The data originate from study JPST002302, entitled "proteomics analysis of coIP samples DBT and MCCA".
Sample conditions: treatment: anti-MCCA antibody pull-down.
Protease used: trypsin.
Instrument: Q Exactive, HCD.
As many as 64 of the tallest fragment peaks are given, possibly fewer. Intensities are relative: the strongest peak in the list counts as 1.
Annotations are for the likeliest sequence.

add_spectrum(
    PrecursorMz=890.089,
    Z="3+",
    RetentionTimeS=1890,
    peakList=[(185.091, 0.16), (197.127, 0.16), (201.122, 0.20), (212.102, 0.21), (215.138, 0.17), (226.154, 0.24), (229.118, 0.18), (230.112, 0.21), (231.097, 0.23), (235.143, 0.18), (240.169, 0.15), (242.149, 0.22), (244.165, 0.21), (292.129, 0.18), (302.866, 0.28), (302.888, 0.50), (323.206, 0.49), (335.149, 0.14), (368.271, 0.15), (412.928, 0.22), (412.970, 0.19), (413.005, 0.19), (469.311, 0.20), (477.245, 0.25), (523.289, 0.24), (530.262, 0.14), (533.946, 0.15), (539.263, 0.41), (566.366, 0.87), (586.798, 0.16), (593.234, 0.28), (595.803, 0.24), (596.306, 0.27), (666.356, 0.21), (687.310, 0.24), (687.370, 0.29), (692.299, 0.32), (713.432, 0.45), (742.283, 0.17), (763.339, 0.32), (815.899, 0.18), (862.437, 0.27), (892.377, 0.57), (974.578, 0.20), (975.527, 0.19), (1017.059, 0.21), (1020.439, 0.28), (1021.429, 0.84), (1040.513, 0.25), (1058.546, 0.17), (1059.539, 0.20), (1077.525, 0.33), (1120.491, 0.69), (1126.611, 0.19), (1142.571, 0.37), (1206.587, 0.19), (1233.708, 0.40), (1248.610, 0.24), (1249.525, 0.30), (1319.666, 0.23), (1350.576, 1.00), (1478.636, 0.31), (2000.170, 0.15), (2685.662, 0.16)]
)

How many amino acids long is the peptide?
A total of 22 residues.

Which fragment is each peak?
y2 +C(cam)R at 335.149 | y4 +Q(deam)E at 593.234 | y5 +V at 692.299 | y6 +A at 763.339 | y7 +E at 892.377 | y8 +E at 1021.429 | y9 +V at 1120.491 | y10 +E at 1249.525 | y11 +T at 1350.576 | y12 +Q at 1478.636 | b9 at 1077.525 | b9^2+ at 539.263 | b10^2+ +L at 595.803 | b2-17 at 240.169 | b9-18^2+ at 530.262 | b10-64 at 1126.611 | b10-18^2+ at 586.798 | b14-17^2+ at 815.899 | b10^2+ isotope at 596.306

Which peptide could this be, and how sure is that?
KKM(ox)ESDLTQLQTEVEEAVQ(deam)EC(cam)R [fairly confident, 95%]

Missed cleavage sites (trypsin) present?
Cleavage was missed after K1 and K2, for a total of 2.